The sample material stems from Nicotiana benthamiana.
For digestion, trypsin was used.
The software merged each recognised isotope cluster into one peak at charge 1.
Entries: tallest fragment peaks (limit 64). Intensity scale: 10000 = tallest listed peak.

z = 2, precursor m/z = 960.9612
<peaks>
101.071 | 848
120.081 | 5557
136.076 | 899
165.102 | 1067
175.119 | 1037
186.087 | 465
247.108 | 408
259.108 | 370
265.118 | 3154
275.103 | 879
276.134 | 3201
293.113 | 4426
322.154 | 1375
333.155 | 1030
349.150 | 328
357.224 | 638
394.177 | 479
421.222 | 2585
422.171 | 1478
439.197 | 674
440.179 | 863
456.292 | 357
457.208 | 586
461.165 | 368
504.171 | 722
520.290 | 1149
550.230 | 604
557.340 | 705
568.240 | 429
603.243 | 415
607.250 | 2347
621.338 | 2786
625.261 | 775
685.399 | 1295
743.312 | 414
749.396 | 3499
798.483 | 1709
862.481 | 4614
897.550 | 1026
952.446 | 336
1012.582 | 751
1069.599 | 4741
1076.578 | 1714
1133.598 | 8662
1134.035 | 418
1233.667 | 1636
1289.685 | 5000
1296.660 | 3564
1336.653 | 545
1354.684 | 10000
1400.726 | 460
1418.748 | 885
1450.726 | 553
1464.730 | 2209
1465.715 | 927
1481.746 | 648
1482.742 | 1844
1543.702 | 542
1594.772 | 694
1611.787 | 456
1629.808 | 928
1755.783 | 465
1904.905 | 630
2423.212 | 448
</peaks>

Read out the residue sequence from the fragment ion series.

For precursor m/z 960.9612 and charge 2+: neutral mass 1919.908 Da.

y series read C-terminus first; origin at water plus a proton (19.018):
y1 175.119: +156.101 = R
y2 322.154: +147.035 = M(+15.99)
y3 421.222: +99.068 = V
y4 520.290: +99.068 = V
y5 621.338: +101.048 = T
y6 749.396: +128.058 = Q
y7 862.481: +113.085 = L/I
y9 1076.578: +214.097 = a mass that would fit D + V
y10 1133.598: +57.020 = G
y11 1296.660: +163.062 = Y
y13 1481.746: +185.086 = a mass that would fit A + N, or G + Q
The last y ion falls 439.17 short of MH+, which corresponds to a stretch that the mass alone does not identify

b series, read from the N-terminus, beginning at a proton (1.007):
b2 293.113: +292.106 = a mass that would fit E + Y
b3 440.179: +147.066 = F
b4 568.240: +128.061 = Q
b5 625.261: +57.021 = G

Putting the steps together: [292.106]FQGYG[214.097]LQTVVM[+15.9949]R. This is not a full sequence. Any L could be I.

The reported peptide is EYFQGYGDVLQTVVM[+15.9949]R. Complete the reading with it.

The gap of 292.106 is EY, calculated 292.106.
The gap of 214.097 is DV, calculated 214.095.
Its calculated mass is 1919.909 Da, and the precursor gives 1919.908.

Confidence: confident
Ions assigned: 101.07: imm. Q, 120.08: imm. F, 136.08: imm. Y, 175.12: y1, 186.09: internal QG, 265.12: a2, 275.10: b2-H2O, 276.13: internal FQ, 293.11: b2, 322.15: y2, 333.16: internal FQG, 349.15: internal QGY, 357.22: y3-CH4SO, 421.22: y3, 422.17: b3-H2O, 439.20: internal YFQ, 440.18: b3, 456.29: y4-CH4SO, 520.29: y4, 550.23: b4-H2O, 557.34: y5-CH4SO, 568.24: b4, 607.25: b5-H2O, 621.34: y5, 625.26: b5, 685.40: y6-CH4SO, 749.40: y6, 798.48: y7-CH4SO, 862.48: y7, 897.55: y8-CH4SO, 952.45: p-NH3^2+, 1012.58: y9-CH4SO, 1069.60: y10-CH4SO, 1076.58: y9, 1133.60: y10, 1289.69: y12-CH4SO, 1296.66: y11, 1336.65: y12-NH3, 1481.75: y13, 1611.79: y14-NH3